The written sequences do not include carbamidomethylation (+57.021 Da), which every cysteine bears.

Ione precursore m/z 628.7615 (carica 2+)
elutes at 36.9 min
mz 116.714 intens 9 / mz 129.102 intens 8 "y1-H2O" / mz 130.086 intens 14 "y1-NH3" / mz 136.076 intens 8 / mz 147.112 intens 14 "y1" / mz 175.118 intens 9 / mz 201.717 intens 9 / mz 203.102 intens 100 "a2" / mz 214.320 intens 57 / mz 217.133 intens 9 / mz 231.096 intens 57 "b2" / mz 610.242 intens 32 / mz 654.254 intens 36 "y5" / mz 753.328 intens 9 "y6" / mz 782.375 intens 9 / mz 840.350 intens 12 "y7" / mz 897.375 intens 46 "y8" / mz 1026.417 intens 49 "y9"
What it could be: {"TEEGSVSECMK": 0.99}
Molecular formula: C48H81N13O22S2 | Mass error: +1.9 ppm | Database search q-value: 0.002 | Source protein: Putative serine/threonine-protein kinase (AWC38_SpisGene21655, A0A2B4RCV4) | Location: 1290-1300 | Protein's organism: Stylophora pistillata | Order not shown by the fragments: T1-E2, S7-M10

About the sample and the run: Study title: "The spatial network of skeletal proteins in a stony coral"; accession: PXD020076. Sample: Stylophora pistillata. Sample details: material: skeleton (cleaned skeletal powder); treatment: BS3 cross-linking; extract: EDTA-soluble skeletal organic matrix. The protease here was trypsin. The instrument was Q Exactive HF.